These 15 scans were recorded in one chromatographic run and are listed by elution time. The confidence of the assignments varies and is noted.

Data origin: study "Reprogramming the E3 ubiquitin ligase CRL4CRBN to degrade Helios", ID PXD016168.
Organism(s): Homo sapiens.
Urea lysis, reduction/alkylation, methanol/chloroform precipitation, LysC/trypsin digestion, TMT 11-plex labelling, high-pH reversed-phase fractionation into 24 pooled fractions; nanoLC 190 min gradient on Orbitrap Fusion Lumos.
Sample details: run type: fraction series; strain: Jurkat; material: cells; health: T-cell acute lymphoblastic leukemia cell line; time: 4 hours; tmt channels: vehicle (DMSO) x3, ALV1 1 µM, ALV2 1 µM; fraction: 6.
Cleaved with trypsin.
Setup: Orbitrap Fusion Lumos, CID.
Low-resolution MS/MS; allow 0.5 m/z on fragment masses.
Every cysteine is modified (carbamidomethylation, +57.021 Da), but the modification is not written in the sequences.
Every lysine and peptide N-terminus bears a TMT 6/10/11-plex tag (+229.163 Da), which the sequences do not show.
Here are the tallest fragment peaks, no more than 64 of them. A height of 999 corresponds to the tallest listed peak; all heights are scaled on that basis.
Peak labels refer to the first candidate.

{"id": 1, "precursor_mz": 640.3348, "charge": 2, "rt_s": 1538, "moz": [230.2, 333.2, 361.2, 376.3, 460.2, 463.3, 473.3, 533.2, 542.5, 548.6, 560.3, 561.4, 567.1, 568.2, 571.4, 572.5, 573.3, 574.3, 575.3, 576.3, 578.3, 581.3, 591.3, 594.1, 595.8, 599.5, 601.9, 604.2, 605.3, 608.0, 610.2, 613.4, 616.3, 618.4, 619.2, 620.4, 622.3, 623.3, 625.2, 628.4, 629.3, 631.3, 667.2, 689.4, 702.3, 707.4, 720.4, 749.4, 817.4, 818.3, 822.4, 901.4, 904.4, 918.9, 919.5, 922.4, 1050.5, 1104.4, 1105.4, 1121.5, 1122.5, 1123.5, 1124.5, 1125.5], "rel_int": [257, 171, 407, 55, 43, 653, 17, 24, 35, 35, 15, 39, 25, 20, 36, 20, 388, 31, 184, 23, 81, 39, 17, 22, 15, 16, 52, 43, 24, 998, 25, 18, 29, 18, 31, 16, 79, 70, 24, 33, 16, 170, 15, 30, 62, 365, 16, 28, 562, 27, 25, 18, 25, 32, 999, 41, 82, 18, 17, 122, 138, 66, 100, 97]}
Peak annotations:
376.3 → y1
463.3 → y2
578.3 → y3
707.4 → y4
822.4 → y5
919.5 → y6
460.2 → y6++
361.2 → b1
573.3 → b3
702.3 → b4
817.4 → b5
904.4 → b6
689.4 → y4-H2O
901.4 → y6-H2O
333.2 → a1
631.3 → parent-H2O++
574.3 → b3 M+1
818.3 → b5 M+1
Matches:
* MPDEDSK (0.99)
PTMs: only the fixed ones; Chemical formula: C48[13C]8H92N10[15N]2O19S; Monoisotopic mass: 1278.6531 Da; Bond coverage: 6 of 6; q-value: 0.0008

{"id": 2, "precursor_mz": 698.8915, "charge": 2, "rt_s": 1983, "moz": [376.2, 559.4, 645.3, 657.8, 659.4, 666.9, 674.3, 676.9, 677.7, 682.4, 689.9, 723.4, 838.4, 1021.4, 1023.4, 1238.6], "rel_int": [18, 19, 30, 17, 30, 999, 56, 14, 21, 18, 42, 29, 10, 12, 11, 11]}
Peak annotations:
376.2 → y1
723.4 → y4
838.4 → y5
674.3 → b4
1021.4 → b7
689.9 → parent-H2O++
Matches:
* SIEDM[Oxidation]TVK (0.70)
* LSEDM[Oxidation]LSK (0.15)
The fragments do not clearly separate these candidates.

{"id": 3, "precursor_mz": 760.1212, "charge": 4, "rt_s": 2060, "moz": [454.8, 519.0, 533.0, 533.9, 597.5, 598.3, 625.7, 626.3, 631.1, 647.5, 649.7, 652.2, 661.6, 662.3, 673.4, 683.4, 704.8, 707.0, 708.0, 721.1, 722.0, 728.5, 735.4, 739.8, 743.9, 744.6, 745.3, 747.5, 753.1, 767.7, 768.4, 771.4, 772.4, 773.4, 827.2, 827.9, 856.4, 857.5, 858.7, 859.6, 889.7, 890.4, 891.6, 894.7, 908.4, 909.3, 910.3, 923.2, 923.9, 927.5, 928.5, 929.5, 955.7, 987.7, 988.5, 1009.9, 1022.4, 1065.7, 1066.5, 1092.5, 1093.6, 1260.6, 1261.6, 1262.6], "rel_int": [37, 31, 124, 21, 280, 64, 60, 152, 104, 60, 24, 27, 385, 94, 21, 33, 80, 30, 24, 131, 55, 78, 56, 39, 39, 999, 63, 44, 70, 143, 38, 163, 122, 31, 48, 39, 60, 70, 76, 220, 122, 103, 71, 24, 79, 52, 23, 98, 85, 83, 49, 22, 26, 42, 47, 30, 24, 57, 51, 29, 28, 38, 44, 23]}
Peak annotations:
771.4 → y7
908.4 → y8
1092.5 → y10
1260.6 → y12
631.1 → y12++
753.1 → y14++
894.7 → y17++
923.2 → y18++
856.4 → b7
927.5 → b8
533.0 → b9++
597.5 → b10++
661.6 → b12++
767.7 → b14++
889.7 → b16++
1065.7 → b20++
890.4 → y8-H2O
704.8 → y13++ or y20+++
928.5 → b8 M+1
Matches:
* GQGPSAEAHEGAPDPM[Oxidation]PAALHPEEVAAR (0.90)
PTMs: oxidation on M16; Chemical formula: C126[13C]4H202N37[15N]O44S; Monoisotopic mass: 3036.4562 Da; Bond coverage: 11 of 27; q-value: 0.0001

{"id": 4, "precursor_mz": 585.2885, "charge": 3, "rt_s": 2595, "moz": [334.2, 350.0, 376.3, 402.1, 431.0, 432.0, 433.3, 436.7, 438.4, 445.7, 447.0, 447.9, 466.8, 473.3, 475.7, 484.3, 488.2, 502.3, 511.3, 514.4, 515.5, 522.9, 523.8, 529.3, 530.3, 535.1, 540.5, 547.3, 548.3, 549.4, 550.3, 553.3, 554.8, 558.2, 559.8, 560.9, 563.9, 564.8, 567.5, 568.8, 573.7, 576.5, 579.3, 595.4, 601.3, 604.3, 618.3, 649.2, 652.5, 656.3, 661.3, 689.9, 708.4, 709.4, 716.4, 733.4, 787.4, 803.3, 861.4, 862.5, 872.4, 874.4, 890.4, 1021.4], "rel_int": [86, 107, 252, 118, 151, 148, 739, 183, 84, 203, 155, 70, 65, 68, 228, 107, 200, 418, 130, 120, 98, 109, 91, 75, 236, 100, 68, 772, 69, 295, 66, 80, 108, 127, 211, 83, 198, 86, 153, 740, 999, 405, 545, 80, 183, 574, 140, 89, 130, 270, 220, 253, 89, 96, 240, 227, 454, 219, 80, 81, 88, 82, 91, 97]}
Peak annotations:
376.3 → y1
433.3 → y2
547.3 → y3
618.3 → y4
733.4 → y5
488.2 → b2
656.3 → b4
803.3 → b5
890.4 → b6
445.7 → b6++
1021.4 → b7
511.3 → b7++
568.8 → b8++
604.3 → b9++
661.3 → b10++
529.3 → y3-H2O
530.3 → y3-NH3
601.3 → y4-NH3
716.4 → y5-NH3
872.4 → b6-H2O
502.3 → b7-H2O++
559.8 → b8-H2O++
595.4 → b9-H2O++
579.3 → parent-H2O+++
548.3 → y3 M+1
Matches:
* EEPAM[Oxidation]SMDANGK (0.90)
* EEPAMSM[Oxidation]DANGK (0.05)
The site of the modification is ambiguous.
PTMs: oxidation on M5; Chemical formula: C66[13C]8H122N16[15N]2O26S2; Monoisotopic mass: 1752.8428 Da; Bond coverage: 9 of 11; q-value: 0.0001

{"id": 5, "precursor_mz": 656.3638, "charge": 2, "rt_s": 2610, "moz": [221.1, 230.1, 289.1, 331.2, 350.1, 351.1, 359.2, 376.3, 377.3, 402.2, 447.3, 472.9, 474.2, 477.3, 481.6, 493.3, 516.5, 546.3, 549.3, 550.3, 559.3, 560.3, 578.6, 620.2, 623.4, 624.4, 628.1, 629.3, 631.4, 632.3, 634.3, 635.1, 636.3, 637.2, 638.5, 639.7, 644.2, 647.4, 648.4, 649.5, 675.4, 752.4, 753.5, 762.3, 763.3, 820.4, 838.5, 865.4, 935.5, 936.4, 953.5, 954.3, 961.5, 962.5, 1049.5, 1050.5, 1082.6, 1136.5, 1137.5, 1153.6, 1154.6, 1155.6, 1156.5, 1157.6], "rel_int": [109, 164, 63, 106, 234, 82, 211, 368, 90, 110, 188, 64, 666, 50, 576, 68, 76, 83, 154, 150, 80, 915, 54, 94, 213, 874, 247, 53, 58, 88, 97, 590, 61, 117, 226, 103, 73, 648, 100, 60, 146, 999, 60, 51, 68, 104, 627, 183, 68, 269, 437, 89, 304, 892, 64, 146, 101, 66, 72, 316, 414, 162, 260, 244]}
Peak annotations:
376.3 → y1
447.3 → y2
560.3 → y3
675.4 → y4
838.5 → y5
953.5 → y6
477.3 → y6++
359.2 → b1
474.2 → b2
637.2 → b3
752.4 → b4
865.4 → b5
936.4 → b6
935.5 → y6-H2O
331.2 → a1
647.4 → parent-H2O++
377.3 → y1 M+1
753.5 → b4 M+1
954.3 → y6 M+1
Matches:
* EDYDLAK (0.99)
PTMs: only the fixed ones; Chemical formula: C53[13C]8H96N10[15N]2O19; Monoisotopic mass: 1310.7124 Da; Bond coverage: 6 of 6; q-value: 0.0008

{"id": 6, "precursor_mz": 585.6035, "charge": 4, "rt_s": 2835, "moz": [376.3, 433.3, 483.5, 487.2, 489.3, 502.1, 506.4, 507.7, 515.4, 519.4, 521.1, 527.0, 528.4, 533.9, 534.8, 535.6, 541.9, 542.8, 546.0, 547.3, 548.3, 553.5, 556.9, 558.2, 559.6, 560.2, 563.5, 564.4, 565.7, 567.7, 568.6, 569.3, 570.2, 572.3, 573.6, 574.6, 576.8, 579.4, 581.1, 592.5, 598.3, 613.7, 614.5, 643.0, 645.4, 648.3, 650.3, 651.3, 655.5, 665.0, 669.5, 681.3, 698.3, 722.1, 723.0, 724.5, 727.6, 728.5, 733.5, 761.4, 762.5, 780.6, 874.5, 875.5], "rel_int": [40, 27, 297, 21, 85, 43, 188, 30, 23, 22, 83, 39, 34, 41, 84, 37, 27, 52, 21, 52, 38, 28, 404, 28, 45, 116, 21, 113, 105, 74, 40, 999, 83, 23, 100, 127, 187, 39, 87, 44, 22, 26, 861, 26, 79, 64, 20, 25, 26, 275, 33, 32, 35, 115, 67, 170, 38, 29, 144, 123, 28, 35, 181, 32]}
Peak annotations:
376.3 → y1
645.4 → y4
614.5 → y7++
665.0 → y8++
733.5 → y9++
547.3 → b3
648.3 → b4
761.4 → b5
874.5 → b6
506.4 → b7++
556.9 → b8++
724.5 → y9-H2O++
581.1 → parent-H2O++++
762.5 → b5 M+1
875.5 → b6 M+1
Matches:
* STETILHTPQKPTAK (0.99)
PTMs: only the fixed ones; Chemical formula: C96[13C]12H182N23[15N]3O30; Monoisotopic mass: 2338.3829 Da; Bond coverage: 8 of 14; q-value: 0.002

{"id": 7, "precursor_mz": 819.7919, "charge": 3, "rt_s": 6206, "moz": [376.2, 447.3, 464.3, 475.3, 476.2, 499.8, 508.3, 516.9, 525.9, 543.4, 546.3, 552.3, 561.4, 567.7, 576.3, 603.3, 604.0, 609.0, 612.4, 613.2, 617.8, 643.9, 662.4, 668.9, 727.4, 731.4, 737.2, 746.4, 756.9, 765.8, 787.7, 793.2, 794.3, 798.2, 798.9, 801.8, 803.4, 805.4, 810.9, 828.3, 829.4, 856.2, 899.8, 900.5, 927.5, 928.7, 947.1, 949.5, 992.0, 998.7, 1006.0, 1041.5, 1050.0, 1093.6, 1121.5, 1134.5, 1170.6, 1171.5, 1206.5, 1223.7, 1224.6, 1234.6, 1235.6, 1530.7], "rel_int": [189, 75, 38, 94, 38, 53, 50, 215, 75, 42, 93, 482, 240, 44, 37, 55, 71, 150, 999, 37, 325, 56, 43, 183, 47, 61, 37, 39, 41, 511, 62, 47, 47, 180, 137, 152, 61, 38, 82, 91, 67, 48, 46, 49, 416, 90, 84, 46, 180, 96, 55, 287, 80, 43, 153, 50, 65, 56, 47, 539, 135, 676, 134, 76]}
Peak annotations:
376.2 → y1
447.3 → y2
731.4 → y5
927.5 → y7
464.3 → y7++
499.8 → y8++
1223.7 → y10
612.4 → y10++
668.9 → y11++
576.3 → b3
475.3 → b7++
1121.5 → b9
561.4 → b9++
1234.6 → b10
617.8 → b10++
1530.7 → b13
765.8 → b13++
1006.0 → b18++
1041.5 → b19++
543.4 → y3-NH3
803.4 → b6-H2O
609.0 → b10-H2O++
756.9 → b13-H2O++
805.4 → b14-H2O++
998.7 → y18++ or y8
928.7 → y7 M+1
1224.6 → y10 M+1
1235.6 → b10 M+1
Matches:
* TMNTSGQTALPQAPVNGLAK (0.99)
PTMs: only the fixed ones; Chemical formula: C100[13C]8H183N27[15N]2O33S; Monoisotopic mass: 2456.3463 Da; Bond coverage: 9 of 19; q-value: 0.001

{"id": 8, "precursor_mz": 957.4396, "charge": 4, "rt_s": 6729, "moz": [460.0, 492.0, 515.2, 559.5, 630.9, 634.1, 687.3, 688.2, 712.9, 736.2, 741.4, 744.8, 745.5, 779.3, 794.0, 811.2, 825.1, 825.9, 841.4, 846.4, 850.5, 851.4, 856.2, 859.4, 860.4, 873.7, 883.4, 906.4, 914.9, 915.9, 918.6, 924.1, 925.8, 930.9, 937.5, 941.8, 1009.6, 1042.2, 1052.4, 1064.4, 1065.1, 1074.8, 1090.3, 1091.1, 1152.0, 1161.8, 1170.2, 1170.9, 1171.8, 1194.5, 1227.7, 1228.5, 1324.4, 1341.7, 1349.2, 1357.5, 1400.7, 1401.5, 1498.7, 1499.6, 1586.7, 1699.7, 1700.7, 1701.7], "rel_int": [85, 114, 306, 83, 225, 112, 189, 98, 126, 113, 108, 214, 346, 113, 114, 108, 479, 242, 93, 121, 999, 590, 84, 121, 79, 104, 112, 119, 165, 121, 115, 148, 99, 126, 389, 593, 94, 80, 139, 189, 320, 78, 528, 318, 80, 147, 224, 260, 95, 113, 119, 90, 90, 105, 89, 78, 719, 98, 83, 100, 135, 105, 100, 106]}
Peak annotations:
859.4 → y5
1194.5 → y8
1699.7 → y12
850.5 → y12++
1090.3 → y17++
1170.2 → y18++
1227.7 → y19++
634.1 → b3
492.0 → b6++
630.9 → b8++
687.3 → b9++
744.8 → b10++
825.1 → b11++
924.1 → b13++
1064.4 → b16++
841.4 → y5-H2O
1341.7 → y9 or y21++
860.4 → y5 M+1
1700.7 → y12 M+1
Matches:
* EQM[Oxidation]PNHYDLDCPTAPIPCTFSTFGCHEK (0.90)
PTMs: oxidation on M3; Chemical formula: C160[13C]8H250N40[15N]2O52S4; Monoisotopic mass: 3825.7301 Da; Bond coverage: 10 of 27; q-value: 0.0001

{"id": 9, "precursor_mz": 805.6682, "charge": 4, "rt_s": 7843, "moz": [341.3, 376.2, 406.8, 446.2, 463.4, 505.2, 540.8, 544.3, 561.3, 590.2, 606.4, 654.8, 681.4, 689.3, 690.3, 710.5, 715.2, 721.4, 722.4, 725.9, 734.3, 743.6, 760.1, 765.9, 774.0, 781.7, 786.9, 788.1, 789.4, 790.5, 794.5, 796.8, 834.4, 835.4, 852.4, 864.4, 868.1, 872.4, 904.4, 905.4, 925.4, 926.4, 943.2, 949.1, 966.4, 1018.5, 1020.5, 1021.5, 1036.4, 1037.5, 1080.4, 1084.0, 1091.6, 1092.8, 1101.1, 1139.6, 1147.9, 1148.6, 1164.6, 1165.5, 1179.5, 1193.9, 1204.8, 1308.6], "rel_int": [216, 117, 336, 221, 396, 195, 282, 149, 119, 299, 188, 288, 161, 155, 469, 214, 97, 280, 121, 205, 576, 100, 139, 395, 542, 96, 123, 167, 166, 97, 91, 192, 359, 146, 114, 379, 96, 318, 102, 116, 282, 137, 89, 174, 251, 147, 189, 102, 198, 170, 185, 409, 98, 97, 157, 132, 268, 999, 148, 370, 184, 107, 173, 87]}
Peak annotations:
376.2 → y1
505.2 → y2
606.4 → y3
721.4 → y4
834.4 → y5
1020.5 → y6
1091.6 → y7
743.6 → y10++
864.4 → y12++
1147.9 → y17++
765.9 → y17+++
1204.8 → y18++
544.3 → b3
681.4 → b4
341.3 → b4++
406.8 → b5++
925.4 → b6
463.4 → b6++
868.1 → b13++
734.3 → b17+++
1193.9 → b18++
872.4 → b20+++
722.4 → y4 M+1
835.4 → y5 M+1
926.4 → b6 M+1
1021.5 → y6 M+1
Matches:
* VSQHMLPLQDNLEEHQAWLDTEK (0.99)
PTMs: only the fixed ones; Chemical formula: C136[13C]8H225N35[15N]2O44S; Monoisotopic mass: 3218.6436 Da; Bond coverage: 13 of 22; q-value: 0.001

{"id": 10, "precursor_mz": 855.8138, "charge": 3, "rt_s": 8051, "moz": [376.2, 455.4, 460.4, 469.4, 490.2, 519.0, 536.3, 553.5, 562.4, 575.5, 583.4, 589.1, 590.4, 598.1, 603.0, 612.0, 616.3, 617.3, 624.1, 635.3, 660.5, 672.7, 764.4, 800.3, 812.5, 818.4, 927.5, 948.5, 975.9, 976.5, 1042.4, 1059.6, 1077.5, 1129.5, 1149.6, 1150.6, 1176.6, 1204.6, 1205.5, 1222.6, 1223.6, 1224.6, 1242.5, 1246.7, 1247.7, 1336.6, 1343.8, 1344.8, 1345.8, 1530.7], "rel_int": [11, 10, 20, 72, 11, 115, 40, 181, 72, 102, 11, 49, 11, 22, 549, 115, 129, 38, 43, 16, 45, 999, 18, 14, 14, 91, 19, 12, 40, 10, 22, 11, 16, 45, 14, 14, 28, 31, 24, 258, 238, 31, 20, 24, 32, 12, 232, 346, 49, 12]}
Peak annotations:
575.5 → y11++
1246.7 → y12
624.1 → y12++
1343.8 → y13
672.7 → y13++
800.3 → b6
519.0 → b8++
562.4 → b9++
1222.6 → b10
612.0 → b10++
660.5 → b11++
553.5 → b9-H2O++
1204.6 → b10-H2O
603.0 → b10-H2O++
616.3 → y6 or b4
1205.5 → b10-H2O M+1
1223.6 → b10 M+1
Matches:
* SPSDPSHVSVPPPPLLLPAATTR (0.99)
PTMs: only the fixed ones; Chemical formula: C113[13C]4H190N29[15N]O34; Monoisotopic mass: 2564.4165 Da; Bond coverage: 6 of 22; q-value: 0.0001

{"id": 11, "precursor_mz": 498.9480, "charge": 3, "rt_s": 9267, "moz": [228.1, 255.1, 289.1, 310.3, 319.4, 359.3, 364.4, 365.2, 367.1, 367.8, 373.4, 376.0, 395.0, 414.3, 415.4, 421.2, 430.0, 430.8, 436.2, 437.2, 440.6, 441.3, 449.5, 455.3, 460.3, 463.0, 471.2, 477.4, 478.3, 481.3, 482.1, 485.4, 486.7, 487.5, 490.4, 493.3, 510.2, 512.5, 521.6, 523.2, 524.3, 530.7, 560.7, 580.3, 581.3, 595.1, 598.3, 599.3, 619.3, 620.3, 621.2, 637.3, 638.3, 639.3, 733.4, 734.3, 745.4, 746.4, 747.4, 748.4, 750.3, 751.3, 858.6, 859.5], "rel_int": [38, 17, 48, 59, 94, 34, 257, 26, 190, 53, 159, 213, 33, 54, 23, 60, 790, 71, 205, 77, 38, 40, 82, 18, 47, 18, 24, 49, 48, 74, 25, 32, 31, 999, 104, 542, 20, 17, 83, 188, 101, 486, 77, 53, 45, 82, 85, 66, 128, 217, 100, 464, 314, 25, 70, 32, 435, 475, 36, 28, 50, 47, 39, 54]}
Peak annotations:
289.1 → y2
436.2 → y3
523.2 → y4
637.3 → y5
319.4 → y5++
750.3 → y6
376.0 → y6++
449.5 → y7++
414.3 → b2
598.3 → b4
745.4 → b5
373.4 → b5++
858.6 → b6
430.0 → b6++
530.7 → b8++
619.3 → y5-H2O
620.3 → y5-NH3
580.3 → b4-H2O
364.4 → b5-H2O++
437.2 → y3 M+1
621.2 → y5-NH3 M+1
Matches:
* AIPSFLNSFNR (0.99)
PTMs: only the fixed ones; Chemical formula: C66[13C]4H108N17[15N]O18; Monoisotopic mass: 1493.8194 Da; Bond coverage: 7 of 10; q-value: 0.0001

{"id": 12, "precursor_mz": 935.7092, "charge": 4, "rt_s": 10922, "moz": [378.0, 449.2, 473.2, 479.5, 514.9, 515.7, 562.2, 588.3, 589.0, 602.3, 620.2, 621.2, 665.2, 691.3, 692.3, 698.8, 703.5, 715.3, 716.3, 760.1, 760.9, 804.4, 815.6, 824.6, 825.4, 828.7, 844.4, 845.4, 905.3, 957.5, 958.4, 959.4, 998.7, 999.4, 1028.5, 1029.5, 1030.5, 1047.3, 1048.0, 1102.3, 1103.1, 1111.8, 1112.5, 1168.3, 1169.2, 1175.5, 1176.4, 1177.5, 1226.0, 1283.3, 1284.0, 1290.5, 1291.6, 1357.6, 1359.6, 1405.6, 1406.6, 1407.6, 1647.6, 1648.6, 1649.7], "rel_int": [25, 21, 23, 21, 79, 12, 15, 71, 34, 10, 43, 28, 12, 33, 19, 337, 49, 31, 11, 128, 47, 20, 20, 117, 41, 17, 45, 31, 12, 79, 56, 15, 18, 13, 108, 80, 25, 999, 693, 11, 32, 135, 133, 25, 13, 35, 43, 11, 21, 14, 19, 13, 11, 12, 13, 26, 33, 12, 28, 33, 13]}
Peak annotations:
449.2 → y8++
691.3 → y13++
1047.3 → y20++
698.8 → y20+++
1111.8 → y21++
1168.3 → y22++
715.3 → b4
844.4 → b5
957.5 → b6
1028.5 → b7
1175.5 → b8
1405.6 → b10
760.1 → b11++
1647.6 → b12
824.6 → b12++
716.3 → b4 M+1
845.4 → b5 M+1
958.4 → b6 M+1
1648.6 → b12 M+1
Matches:
* EENIELAFDDLEPPTDDSVAAVDQASHQSLVR (0.90)
PTMs: only the fixed ones; Chemical formula: C157[13C]4H252N41[15N]O60; Monoisotopic mass: 3738.8063 Da; Bond coverage: 10 of 31; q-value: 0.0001

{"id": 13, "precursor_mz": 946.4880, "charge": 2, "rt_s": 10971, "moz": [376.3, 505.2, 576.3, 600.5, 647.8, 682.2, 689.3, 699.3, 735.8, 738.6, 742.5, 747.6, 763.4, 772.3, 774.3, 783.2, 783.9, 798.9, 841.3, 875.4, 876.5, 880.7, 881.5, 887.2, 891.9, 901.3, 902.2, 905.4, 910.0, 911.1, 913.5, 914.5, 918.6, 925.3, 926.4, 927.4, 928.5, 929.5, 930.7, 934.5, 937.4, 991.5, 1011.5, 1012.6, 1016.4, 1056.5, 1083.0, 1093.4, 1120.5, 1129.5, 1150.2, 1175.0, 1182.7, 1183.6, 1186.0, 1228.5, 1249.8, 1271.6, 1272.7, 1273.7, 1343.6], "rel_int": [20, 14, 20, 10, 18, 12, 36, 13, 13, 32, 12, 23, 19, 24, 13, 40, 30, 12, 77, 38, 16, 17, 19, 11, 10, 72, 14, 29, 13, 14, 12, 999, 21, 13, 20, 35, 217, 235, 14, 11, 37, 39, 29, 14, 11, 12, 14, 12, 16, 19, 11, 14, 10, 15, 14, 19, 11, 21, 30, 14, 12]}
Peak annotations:
772.3 → y6
901.3 → y7
991.5 → b7
937.4 → parent-H2O++
902.2 → y7 M+1
Matches:
* SM[Oxidation]SLVLDEFYSSLR (0.90)
PTMs: oxidation on M2; Chemical formula: C81[13C]4H135N18[15N]O27S; Monoisotopic mass: 1890.9600 Da; Bond coverage: 2 of 13; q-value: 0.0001

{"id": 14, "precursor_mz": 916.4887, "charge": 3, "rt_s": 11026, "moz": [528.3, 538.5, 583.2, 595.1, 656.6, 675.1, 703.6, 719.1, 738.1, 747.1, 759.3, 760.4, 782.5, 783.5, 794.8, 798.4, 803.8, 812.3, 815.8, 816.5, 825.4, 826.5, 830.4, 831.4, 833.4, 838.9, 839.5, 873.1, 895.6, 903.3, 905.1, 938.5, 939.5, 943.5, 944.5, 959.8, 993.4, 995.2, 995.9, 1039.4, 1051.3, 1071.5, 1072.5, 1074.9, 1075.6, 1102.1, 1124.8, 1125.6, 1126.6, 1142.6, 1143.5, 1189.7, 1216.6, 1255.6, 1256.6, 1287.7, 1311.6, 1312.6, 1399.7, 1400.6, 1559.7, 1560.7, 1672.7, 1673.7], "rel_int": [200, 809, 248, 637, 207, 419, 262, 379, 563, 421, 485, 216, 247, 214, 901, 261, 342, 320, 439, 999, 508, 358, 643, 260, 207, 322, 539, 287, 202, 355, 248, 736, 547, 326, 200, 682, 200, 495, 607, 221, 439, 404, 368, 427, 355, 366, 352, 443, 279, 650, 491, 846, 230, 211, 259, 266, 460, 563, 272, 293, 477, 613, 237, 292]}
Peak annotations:
759.3 → y6
830.4 → y7
943.5 → y8
1071.5 → y9
1142.6 → y10
1255.6 → y11
1399.7 → y13
1559.7 → y14
1672.7 → y15
1216.6 → y22++
528.3 → b3
825.4 → b6
938.5 → b7
1075.6 → b8
538.5 → b8++
675.1 → b10++
703.6 → b11++
747.1 → b12++
803.8 → b13++
838.9 → b14++
903.3 → b15++
959.8 → b16++
995.2 → b17++
1074.9 → b18++
1124.8 → b19++
1287.7 → b22++
760.4 → y6 M+1
831.4 → y7 M+1
939.5 → b7 M+1
944.5 → y8 M+1
1143.5 → y10 M+1
1400.6 → y13 M+1
1673.7 → y15 M+1
Matches:
* SPNPSLLHLCGSLAQLACVEPVR (0.99)
PTMs: only the fixed ones; Chemical formula: C116[13C]4H200N33[15N]O35S2; Monoisotopic mass: 2746.4461 Da; Bond coverage: 17 of 22; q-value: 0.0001

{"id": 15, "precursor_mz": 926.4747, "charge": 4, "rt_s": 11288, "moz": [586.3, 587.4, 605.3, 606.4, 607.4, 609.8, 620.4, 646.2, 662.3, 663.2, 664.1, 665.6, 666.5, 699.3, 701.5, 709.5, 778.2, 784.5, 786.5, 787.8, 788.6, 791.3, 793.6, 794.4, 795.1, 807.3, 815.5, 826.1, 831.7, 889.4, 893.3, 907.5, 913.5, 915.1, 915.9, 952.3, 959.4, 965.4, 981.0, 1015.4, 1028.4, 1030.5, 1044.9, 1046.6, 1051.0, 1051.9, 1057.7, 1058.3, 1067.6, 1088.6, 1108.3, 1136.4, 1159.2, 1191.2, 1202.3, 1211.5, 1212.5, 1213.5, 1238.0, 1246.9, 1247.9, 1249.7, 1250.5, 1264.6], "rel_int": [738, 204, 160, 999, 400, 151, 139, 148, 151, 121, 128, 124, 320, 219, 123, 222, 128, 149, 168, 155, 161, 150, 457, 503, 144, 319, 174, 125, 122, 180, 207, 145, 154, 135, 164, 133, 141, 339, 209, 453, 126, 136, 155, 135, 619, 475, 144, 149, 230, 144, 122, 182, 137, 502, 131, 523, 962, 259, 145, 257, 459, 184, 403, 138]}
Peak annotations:
662.3 → y5
791.3 → y6
1211.5 → y9
606.4 → y9++
1015.4 → y17++
1051.0 → y18++
605.3 → b3
815.5 → b5
1057.7 → b7
1246.9 → b21++
Matches:
* DLFPLLECLSSVATALQSGFLPYCEPVYQR (0.90)
PTMs: only the fixed ones; Chemical formula: C166[13C]4H261N38[15N]O49S2; Monoisotopic mass: 3701.8676 Da; Bond coverage: 8 of 29; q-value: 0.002